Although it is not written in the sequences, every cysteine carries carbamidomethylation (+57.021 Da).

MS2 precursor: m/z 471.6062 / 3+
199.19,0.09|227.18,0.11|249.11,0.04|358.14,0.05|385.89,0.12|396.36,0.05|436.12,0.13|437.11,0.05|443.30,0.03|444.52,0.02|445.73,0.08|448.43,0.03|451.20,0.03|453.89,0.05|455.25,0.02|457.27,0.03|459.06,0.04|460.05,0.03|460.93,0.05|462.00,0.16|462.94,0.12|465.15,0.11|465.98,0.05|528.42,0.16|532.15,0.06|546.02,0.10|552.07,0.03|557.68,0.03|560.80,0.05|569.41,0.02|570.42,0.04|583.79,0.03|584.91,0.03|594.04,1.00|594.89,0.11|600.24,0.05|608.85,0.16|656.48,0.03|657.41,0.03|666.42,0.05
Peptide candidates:
  ILMIGDVVSRPGR (0.90)
Modified residues: none | Molecular formula: C61H109N19O17S | Explained intensity: 47% | Order not fixed by the main ion series: I4-D6, V7-S9, R10-R13
Explained peaks:
m/z 385.89: y7^2
m/z 594.04: y11^2
m/z 227.18: b2
m/z 358.14: b3
m/z 465.15: b9^2
m/z 199.19: a2
m/z 528.42: b5 or y10^2

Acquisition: Material from Eubacterium limosum was analysed. Experimental condition: strain: ATCC 8486; material: cells; medium: defined medium with 50 mM proline betaine; treatment: growth substrate proline betaine. Digestion: trypsin. Acquisition was done on Orbitrap Fusion. Fragment masses are of low resolution, good to about 0.5 m/z.